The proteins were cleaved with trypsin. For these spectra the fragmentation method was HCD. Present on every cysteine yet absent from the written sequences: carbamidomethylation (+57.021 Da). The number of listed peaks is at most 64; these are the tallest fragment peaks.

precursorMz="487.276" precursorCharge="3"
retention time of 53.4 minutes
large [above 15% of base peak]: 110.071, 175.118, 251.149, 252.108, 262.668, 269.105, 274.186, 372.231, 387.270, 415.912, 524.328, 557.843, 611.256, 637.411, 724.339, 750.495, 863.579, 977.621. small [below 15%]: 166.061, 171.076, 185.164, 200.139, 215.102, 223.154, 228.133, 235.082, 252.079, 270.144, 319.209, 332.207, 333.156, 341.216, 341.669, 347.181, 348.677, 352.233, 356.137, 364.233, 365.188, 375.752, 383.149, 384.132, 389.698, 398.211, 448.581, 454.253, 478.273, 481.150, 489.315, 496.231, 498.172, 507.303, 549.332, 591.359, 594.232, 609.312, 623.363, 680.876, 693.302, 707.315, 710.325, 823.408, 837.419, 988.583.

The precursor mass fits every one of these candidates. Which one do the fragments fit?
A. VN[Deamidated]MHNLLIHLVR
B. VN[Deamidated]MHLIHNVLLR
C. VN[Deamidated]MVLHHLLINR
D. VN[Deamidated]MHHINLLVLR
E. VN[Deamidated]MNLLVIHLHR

Answer: A
Compare the matched b and y ions: 18 for A, 7 for B, 5 for C, 8 for D and 5 for E.

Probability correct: 99%
Interpreted peaks: 110.071 imm. H, 175.118 y1, 200.139 internal NL-28, 215.102 b2, 223.154 internal IH-28, 228.133 internal NL, 251.149 internal IH, 252.108 internal HN, 262.668 y4(2+), 269.105 internal MH, 274.186 y2, 319.209 y5(2+), 341.216 internal NLL, 364.233 internal LIH, 372.231 y9(3+), 375.752 y6(2+), 383.149 internal MHN, 384.132 internal N[Deamidated]MH, 387.270 y3, 415.912 y10(3+), 454.253 y11(3+), 478.273 internal HNLL, 489.315 y8(2+), 496.231 internal MHNL, 498.172 internal N[Deamidated]MHN, 507.303 y4-17, 524.328 y4, 549.332 y9-17(2+), 557.843 y9(2+), 623.363 y10(2+), 637.411 y5, 680.876 y11(2+), 693.302 b6-17, 710.325 b6, 750.495 y6, 823.408 b7, 863.579 y7, 977.621 y8